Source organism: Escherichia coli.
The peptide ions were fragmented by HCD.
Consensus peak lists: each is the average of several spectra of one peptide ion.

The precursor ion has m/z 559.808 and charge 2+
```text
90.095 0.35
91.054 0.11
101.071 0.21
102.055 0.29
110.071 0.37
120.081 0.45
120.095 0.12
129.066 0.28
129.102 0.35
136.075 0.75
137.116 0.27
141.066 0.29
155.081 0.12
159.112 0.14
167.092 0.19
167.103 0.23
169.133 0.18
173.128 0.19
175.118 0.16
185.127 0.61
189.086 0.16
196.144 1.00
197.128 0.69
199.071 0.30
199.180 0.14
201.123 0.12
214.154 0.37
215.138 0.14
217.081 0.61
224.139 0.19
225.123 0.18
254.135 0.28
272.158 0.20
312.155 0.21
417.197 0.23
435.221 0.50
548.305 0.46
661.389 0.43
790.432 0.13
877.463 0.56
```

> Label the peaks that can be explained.
Imm-Y: 136.075
y1: 185.127
internal-SE: 217.081
y7: 877.463
y3: 435.221
y4: 548.305
y5: 661.389
a2: 214.154
internal-SE-H2O: 199.071
Imm-E: 102.055
a1: 101.071
b3-NH3: 312.155
y2: 272.158
b2-H2O: 224.139
internal-LS-CO: 173.128
b2-NH3: 225.123
internal-SE-CO: 189.086
y6: 790.432
internal-LS: 201.123

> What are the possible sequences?
QLSELIYSR[+10.0083] (0.99)

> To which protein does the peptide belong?
Methionine--tRNA ligase (metG, P00959), residues 105 to 113.

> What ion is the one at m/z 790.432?
m/z: 790.432 | Ion: y6 | Description: the last 6 residues (ELIYSR), charge 1+